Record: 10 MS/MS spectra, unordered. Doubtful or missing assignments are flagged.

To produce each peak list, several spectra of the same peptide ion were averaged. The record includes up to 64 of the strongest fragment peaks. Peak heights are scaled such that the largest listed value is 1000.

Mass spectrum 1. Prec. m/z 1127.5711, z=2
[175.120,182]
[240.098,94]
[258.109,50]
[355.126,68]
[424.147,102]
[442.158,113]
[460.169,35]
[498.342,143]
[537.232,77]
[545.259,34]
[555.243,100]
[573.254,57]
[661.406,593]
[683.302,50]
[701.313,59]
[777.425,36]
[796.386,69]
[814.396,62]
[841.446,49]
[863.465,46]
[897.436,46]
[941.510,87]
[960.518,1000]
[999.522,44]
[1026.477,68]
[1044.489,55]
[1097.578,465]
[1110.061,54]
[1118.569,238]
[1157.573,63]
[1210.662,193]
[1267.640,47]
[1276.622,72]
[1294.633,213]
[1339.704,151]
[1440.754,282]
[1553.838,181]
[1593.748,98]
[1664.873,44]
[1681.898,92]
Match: EQDSLQLTELHPSDYPLLR 0.99
Modifications: none
Elemental formula: C99H156N26O34
Explained intensity: 94%
Residues the ladder does not order: E1-Q2, S13-D14, P16-L18
Fragment annotation:
175.12,y1+
240.10,b2-H2O+
258.11,b2+
355.13,b3-H2O+
442.16,b4-H2O+
460.17,b4+
498.34,y4+
545.26,a5+
555.24,b5-H2O+
573.25,b5+
661.41,y5+
683.30,b6-H2O+
701.31,b6+
777.43,y13++
796.39,b7-H2O+
814.40,b7+
841.45,y14++
863.47,y7+
897.44,b8-H2O+
941.51,y16++
960.52,y8+
1026.48,b9-H2O+
1044.49,b9+
1097.58,y9+
1118.57,precursor-H2O++
1157.57,b10+
1210.66,y10+
1276.62,b11-H2O+
1294.63,b11+
1339.70,y11+
1440.75,y12+
1553.84,y13+
1593.75,b14+
1664.87,y14-NH3+
1681.90,y14+

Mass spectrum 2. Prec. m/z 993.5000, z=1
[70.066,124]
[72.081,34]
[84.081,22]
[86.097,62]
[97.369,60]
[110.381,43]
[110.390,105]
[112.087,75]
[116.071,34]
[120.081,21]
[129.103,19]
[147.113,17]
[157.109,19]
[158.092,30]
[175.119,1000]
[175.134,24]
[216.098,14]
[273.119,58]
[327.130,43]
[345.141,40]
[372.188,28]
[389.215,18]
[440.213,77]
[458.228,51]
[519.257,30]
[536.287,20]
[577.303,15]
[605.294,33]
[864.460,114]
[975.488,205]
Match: ESGALFVDR 0.99
Modifications: none
Elemental formula: C43H68N12O15
Explained intensity: 77%
Residues the ladder does not order: S2-A4, V7-D8
Fragment annotation:
72.08,imm(V)
86.10,imm(L/I)
112.09,imm(R-NH3)
120.08,imm(F)
157.11,y1-H2O+
175.12,y1+
216.10,internal SGA
327.13,b4-H2O+
345.14,b4+
389.22,y3+
440.21,b5-H2O+
458.23,b5+
519.26,y4-NH3+
536.29,y4+
577.30,a6+
605.29,b6+
864.46,y8+
975.49,precursor-H2O+

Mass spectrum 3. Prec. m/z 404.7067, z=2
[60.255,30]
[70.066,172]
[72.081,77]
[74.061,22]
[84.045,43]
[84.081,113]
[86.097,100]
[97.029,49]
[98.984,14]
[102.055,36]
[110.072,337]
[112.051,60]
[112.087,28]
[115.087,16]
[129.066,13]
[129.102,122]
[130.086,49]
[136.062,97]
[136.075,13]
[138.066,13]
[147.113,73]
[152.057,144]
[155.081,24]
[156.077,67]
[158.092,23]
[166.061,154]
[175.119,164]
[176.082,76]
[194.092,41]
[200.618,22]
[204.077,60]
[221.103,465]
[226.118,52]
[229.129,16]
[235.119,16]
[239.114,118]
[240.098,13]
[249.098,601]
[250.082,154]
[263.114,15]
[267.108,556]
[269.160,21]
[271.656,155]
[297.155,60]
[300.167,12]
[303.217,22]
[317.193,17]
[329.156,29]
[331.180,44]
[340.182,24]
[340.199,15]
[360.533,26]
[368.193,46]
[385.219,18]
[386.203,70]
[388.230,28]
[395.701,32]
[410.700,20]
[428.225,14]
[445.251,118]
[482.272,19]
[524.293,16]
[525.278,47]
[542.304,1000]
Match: EHPGAAAR 0.99
Modifications: none
Elemental formula: C33H53N13O11
Explained intensity: 61%
Residues the ladder does not order: none
Fragment annotation:
70.07,imm(P)
84.05,imm(E-H2O)
102.06,a1+
110.07,imm(H)
112.09,imm(R-NH3)
129.07,internal GA
155.08,internal PG
158.09,y1-NH3+
175.12,y1+
226.12,internal PGA
229.13,y2-NH3+
235.12,internal HP
239.11,a2+
249.10,b2-H2O+
267.11,b2+
271.66,y6++
297.16,internal PGAA
300.17,y3-NH3+
317.19,y3+
340.18,y7++
368.19,internal PGAAA
388.23,y4+
395.70,precursor-H2O++
428.23,y5-NH3+
445.25,y5+
525.28,y6-NH3+
542.30,y6+

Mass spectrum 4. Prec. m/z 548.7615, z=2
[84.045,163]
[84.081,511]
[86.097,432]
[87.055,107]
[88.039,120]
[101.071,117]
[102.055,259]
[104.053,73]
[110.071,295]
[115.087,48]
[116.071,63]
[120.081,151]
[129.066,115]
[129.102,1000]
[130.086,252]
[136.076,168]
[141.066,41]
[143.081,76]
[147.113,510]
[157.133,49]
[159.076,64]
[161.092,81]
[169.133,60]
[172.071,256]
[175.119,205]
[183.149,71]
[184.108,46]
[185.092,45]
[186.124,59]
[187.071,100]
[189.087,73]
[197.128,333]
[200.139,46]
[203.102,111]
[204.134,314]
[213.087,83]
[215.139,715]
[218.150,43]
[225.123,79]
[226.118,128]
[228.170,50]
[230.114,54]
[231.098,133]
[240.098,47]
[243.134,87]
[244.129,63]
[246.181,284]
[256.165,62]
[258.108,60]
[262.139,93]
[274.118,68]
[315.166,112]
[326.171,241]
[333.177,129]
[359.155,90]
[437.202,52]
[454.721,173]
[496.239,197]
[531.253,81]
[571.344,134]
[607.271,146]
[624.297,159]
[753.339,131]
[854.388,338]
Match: EITEQYEGK 0.99
Modifications: none
Elemental formula: C47H73N11O19
Explained intensity: 66%
Residues the ladder does not order: E1-I2
Fragment annotation:
84.05,imm(E-H2O)
84.08,imm(K-NH3)
86.10,imm(L/I)
101.07,imm(Q)
102.06,a1+
129.10,y1-H2O+
130.09,y1-NH3+
136.08,imm(Y)
147.11,y1+
159.08,internal EG-CO
186.12,y2-H2O+
187.07,internal EG
203.10,internal TE-CO
204.13,y2+
213.09,internal TE-H2O
215.14,a2+
225.12,b2-H2O+
230.11,internal EQ-CO
231.10,internal TE
240.10,internal EQ-H2O
243.13,b2+
258.11,internal EQ
315.17,y3-H2O+
326.17,b3-H2O+
333.18,y3+
359.16,internal TEQ
496.24,y4+
607.27,y5-NH3+
624.30,y5+
753.34,y6+
854.39,y7+

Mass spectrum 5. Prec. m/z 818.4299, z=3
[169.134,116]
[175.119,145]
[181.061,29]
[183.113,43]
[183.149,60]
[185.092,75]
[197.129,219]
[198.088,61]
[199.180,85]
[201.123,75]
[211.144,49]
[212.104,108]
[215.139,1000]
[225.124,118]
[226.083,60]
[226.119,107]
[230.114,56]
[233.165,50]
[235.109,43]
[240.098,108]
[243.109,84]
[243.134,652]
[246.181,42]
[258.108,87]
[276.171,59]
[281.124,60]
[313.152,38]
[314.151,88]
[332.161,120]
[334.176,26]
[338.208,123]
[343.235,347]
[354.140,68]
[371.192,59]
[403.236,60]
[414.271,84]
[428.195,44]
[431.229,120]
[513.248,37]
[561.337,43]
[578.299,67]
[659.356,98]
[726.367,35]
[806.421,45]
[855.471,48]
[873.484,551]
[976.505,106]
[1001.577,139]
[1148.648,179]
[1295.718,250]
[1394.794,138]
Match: ELLEQN(deam)PSFVFFKPQSFAPVK 0.98
Modifications: deamidation on N6
Elemental formula: C118H173N25O32
Explained intensity: 80%
Residues the ladder does not order: E1-L2, L3-F9, P14-S16, V20-K21
Fragment annotation:
169.13,internal PV-CO
185.09,internal PS
197.13,internal PV
215.14,a2+
225.12,b2-H2O+
226.12,internal PQ
230.11,internal EQ-CO
235.11,internal SF
240.10,internal EQ-H2O
243.13,b2+
246.18,y2+
258.11,internal EQ
276.17,internal FK
313.15,internal PQS
314.15,internal PSF-H2O
332.16,internal PSF
334.18,internal SFV
338.21,b3-H2O+
343.24,y3+
371.19,internal LEQ
414.27,y4+
431.23,internal PSFV
561.34,y5+
578.30,internal PSFVF
855.47,y8-H2O+
873.48,y8+
976.51,y17-NH3++
1001.58,y9+
1148.65,y10+
1295.72,y11+
1394.79,y12+

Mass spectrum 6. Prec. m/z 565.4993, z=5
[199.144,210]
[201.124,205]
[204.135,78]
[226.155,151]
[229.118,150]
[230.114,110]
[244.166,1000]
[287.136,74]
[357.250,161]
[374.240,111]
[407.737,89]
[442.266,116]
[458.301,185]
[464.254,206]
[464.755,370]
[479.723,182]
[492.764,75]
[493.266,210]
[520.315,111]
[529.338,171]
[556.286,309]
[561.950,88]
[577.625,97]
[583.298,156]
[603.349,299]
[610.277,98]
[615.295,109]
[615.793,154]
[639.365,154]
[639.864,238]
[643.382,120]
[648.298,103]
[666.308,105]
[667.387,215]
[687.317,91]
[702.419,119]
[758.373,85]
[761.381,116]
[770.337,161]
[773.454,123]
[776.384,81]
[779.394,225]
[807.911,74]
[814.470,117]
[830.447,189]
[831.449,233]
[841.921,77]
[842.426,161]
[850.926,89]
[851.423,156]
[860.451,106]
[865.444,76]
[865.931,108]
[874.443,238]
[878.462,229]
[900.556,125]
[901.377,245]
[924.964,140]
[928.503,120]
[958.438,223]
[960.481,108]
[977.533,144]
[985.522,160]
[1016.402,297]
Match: EKGYTSLVVVPVGHHSVEDFNATLPK 0.90
Modifications: none
Elemental formula: C128H199N33O39
Explained intensity: 34%
Residues the ladder does not order: E1-S6, P11-V12, G13-F20, P25-K26
Fragment annotation:
226.16,y2-H2O+
244.17,y2+
287.14,internal NAT
357.25,y3+
458.30,y4+
529.34,y5+
583.30,y16+++
615.30,internal PVGHHS
643.38,y6+
648.30,b6-H2O+
666.31,b6+
761.38,b7-H2O+
776.38,y14++
779.39,b7+
860.45,b8-H2O+
865.44,y16-H2O++
865.93,y16-NH3++
874.44,y16++
878.46,b8+
977.53,b9+

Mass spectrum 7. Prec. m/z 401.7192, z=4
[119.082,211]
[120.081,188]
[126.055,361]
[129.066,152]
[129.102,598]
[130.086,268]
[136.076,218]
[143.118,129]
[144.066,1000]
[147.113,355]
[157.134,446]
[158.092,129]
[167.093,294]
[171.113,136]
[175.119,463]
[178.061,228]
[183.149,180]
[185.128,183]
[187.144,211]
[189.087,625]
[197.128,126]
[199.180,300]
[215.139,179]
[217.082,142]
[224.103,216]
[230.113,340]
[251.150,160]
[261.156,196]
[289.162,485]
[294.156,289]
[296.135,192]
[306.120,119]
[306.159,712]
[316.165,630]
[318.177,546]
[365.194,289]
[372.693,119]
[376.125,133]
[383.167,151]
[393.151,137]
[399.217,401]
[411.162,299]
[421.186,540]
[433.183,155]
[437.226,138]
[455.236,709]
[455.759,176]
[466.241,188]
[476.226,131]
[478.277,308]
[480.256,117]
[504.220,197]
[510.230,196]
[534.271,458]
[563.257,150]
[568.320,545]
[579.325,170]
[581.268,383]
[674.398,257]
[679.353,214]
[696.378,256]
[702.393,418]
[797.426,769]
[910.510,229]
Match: DTGHVAIITQLHGNK 0.99
Modifications: none
Elemental formula: C69H114N22O22
Explained intensity: 44%
Residues the ladder does not order: D1-T2, G3-H4
Fragment annotation:
129.10,y1-H2O+
130.09,y1-NH3+
147.11,y1+
189.09,a2+
217.08,b2+
261.16,y2+
294.16,internal GHV
296.14,internal TGH
318.18,y3+
365.19,internal GHVA
383.17,a4+
393.15,b4-H2O+
399.22,y7++
411.16,b4+
437.23,y4-H2O+
455.24,y4+
455.76,y8++
480.26,internal TQLH
510.23,b5+
563.26,b6-H2O+
568.32,y5+
581.27,b6+
679.35,y6-NH3+
696.38,y6+
797.43,y7+
910.51,y8+

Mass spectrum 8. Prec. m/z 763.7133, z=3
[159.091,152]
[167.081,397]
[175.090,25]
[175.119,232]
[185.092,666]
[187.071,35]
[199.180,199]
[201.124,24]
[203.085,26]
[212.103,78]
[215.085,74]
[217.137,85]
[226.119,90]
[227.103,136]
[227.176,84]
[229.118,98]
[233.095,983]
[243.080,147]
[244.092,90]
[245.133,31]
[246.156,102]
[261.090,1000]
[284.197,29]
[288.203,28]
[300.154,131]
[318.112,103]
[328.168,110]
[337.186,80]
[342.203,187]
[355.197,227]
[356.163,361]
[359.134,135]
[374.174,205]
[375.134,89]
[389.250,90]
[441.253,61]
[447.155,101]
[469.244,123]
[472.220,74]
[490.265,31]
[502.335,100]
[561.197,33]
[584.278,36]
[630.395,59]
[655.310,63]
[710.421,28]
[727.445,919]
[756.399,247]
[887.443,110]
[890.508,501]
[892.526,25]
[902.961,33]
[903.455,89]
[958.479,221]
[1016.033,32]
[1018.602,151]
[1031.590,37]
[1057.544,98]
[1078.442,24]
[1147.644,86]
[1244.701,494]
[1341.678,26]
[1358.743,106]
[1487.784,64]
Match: E(pyro)MLLDAM(ox)ENPEKYPQLTIR 0.99
Modifications: cyclisation to pyroglutamate on E1 and oxidation on M7
Elemental formula: C100H161N25O32S2
Explained intensity: 45%
Residues the ladder does not order: E1-M2
Fragment annotation:
175.12,y1+
215.09,a2+
243.08,b2+
288.20,y2+
300.15,internal LDA
328.17,a3+
337.19,internal PEK-H2O
342.20,internal LLD
355.20,internal PEK
356.16,b3+
389.25,y3+
441.25,a4+
469.24,b4+
502.34,y4+
584.28,b5+
630.40,y5+
655.31,b6+
710.42,y6-NH3+
727.45,y6+
890.51,y7+
958.48,y16-H2O++
1018.60,y8+
1147.64,y9+
1244.70,y10+
1358.74,y11+
1487.78,y12+

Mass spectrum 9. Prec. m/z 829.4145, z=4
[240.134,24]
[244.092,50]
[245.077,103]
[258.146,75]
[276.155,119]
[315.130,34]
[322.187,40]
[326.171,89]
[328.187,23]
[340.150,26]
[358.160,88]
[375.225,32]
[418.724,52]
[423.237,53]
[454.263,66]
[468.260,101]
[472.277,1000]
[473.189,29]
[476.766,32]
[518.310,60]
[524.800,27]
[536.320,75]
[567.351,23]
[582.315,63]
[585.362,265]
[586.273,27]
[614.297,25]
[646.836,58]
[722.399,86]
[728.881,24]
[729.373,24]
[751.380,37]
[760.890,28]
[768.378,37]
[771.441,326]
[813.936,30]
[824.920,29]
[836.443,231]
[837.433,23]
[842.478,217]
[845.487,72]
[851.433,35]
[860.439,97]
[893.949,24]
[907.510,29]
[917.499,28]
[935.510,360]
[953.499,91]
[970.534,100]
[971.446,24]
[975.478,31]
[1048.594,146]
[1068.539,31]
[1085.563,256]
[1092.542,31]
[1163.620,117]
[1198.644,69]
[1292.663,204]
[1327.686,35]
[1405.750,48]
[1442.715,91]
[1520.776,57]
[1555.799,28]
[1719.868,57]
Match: EPGLAGAILDEADIYC(cam)GIIADGLHVDYANIR 0.60
Fragment annotation:
728.88,y13++
729.37,y13++ isotope
751.38,y6+
813.94,y15++
824.92,precursor-H2O++++
893.95,y16++
975.48,y17++

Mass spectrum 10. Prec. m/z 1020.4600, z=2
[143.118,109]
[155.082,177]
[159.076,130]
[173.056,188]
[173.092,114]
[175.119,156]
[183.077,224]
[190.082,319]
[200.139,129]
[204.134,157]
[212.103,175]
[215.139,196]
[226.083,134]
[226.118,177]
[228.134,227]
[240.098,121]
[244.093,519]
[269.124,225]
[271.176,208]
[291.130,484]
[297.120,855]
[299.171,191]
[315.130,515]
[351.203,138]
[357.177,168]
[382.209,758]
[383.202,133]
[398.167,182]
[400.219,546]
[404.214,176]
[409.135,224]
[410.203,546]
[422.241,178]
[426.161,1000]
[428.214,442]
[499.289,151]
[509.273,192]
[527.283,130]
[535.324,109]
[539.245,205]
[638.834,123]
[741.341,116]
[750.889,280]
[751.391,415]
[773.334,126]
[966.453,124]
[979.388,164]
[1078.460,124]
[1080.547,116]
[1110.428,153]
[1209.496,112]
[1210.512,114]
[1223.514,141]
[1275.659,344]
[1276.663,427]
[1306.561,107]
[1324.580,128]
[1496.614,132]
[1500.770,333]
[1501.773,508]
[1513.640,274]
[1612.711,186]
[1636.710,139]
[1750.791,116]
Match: EAGGIVSDFTGGHNYMLTGN 0.90
Modifications: none
Elemental formula: C87H130N24O31S
Explained intensity: 39%
Residues the ladder does not order: E1-G4, S7-M16, G19-N20
Fragment annotation:
173.06,y2-NH3+
173.09,a2+
183.08,b2-H2O+
190.08,y2+
228.13,internal GGI
240.10,b3-H2O+
291.13,y3+
297.12,b4-H2O+
299.17,internal AGGI
315.13,b4+
400.22,a5+
404.21,y4+
410.20,b5-H2O+
428.21,b5+
499.29,a6+
509.27,b6-H2O+
527.28,b6+
1496.61,y14-NH3+
1513.64,y14+
1612.71,y15+
1636.71,b16+

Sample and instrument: Source organism: Escherichia coli. Which fragmentation method? HCD.